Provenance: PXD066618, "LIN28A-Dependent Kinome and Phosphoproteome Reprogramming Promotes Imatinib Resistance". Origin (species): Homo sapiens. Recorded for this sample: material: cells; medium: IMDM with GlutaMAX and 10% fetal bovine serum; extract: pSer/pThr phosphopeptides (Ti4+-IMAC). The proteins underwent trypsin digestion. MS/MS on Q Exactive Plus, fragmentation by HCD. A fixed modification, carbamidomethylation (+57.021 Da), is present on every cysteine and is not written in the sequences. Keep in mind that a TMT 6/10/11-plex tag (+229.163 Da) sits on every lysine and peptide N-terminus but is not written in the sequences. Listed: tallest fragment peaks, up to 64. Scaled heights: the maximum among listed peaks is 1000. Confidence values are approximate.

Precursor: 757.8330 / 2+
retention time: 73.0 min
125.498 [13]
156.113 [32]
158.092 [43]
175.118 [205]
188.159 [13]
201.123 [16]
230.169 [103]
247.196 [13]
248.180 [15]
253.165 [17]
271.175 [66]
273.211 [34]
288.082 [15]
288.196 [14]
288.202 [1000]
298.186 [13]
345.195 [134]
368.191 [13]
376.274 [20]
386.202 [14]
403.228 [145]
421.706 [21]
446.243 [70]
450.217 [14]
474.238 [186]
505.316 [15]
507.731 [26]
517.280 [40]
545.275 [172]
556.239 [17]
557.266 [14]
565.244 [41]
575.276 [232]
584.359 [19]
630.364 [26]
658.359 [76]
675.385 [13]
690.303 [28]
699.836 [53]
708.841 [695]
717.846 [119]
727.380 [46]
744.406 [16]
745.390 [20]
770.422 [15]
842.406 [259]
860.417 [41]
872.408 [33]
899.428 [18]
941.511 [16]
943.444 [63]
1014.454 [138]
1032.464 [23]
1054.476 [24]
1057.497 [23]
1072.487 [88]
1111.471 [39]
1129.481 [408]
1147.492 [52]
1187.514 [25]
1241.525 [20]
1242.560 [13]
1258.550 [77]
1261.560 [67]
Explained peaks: {"158.092": "y1-NH3", "175.118": "y1", "230.169": "whole tag", "271.175": "y2-NH3", "288.082": "internal-DGD", "288.202": "y2", "345.195": "b1", "386.202": "y3-NH3", "403.228": "y3", "446.243": "a2", "474.238": "b2", "517.280": "a3", "545.275": "b3", "557.266": "y5-H2O", "575.276": "y5", "630.364": "a4", "658.359": "b4", "690.303": "y6", "708.841": "precursor-H3PO4++", "727.380": "b5-H3PO4", "842.406": "b6-H3PO4", "872.408": "y8-H3PO4", "899.428": "b7-H3PO4", "943.444": "y9-H3PO4", "1014.454": "b8-H3PO4", "1072.487": "y10-H3PO4", "1129.481": "b9-H3PO4", "1242.560": "b10-H3PO4"}
Peptide: DEALS[Phospho]DGDDLR - 99%
Modifications: phosphorylation on S5 | Molecular formula: C55[13C]4H97N15[15N]O28P | Theoretical neutral mass: 1513.6500 Da | Mass error: +0.9 ppm | Backbone bonds with an ion: 9 of 10 | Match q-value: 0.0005 | Species: Homo sapiens